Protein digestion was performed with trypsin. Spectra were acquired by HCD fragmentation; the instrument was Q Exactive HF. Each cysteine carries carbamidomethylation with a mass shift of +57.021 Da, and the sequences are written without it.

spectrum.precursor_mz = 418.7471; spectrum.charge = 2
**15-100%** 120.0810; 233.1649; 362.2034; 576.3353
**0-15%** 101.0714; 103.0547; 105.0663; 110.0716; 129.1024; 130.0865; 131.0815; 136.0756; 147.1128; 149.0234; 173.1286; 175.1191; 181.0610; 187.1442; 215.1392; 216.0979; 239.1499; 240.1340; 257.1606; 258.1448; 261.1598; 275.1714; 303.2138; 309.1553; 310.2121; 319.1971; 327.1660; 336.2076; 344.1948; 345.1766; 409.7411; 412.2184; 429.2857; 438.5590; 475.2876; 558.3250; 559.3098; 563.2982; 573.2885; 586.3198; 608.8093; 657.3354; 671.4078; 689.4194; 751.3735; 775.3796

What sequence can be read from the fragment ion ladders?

Precursor at m/z 418.7471 and 2+, hence neutral mass 835.480 Da.

Beginning at water plus a proton (19.018), read the y ions from the C-terminus:
y1 147.1128: +128.0950 = K
y2 275.1714: +128.0586 = Q
y? 576.3353: +301.1639 = a gap that this step does not resolve
y? 689.4194: +113.0841 = L/I
Step from the last y ion to MH+: 147.07 = F

Starting from a proton (1.007), the b series reads from the N-terminus:
b2 261.1598: +260.1525 = tentatively F + L/I, order unknown
b3 362.2034: +101.0436 = T
b4 475.2876: +113.0842 = L/I
Remainder from the last b ion to MH+ minus water: 343.19 = a gap that this step does not resolve

Between the cleavages of b 475.2876 and y 275.1714, by the precursor mass: 87.04 = S

It matches FLTISQK, which is 835.480 Da by calculation. The mass differences alone cannot distinguish L from I.

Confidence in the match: high, 99%
Fragment matches:
101.0714  immonium Q
120.0810  immonium F
129.1024  y1-H2O
130.0865  y1-NH3
147.1128  y1
187.1442  LT-CO internal
215.1392  LT internal
216.0979  SQ internal
233.1649  a2
257.1606  y2-H2O
258.1448  y2-NH3
261.1598  b2
275.1714  y2
336.2076  y6-H2O++
344.1948  b3-H2O
345.1766  y3-NH3
362.2034  b3
409.7411  precursor-H2O++
475.2876  b4
558.3250  y5-H2O
559.3098  y5-NH3
576.3353  y5
671.4078  y6-H2O
689.4194  y6